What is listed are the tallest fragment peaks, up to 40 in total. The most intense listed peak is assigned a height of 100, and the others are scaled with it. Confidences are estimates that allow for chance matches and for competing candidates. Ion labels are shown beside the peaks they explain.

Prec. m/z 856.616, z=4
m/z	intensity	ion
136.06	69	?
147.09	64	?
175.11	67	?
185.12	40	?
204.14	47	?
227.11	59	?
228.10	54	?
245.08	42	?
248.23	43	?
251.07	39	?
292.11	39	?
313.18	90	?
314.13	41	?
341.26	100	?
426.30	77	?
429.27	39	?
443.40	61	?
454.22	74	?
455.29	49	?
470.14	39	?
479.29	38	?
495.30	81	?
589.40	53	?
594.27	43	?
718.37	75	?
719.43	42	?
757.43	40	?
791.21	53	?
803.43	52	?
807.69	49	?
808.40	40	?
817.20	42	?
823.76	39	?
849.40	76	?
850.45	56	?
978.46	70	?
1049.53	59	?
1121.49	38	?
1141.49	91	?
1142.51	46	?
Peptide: unknown

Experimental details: Sample origin: Mus musculus. Spectrometer: Orbitrap Fusion Lumos. Fragments were measured at unit resolution, so match them within 0.5 m/z.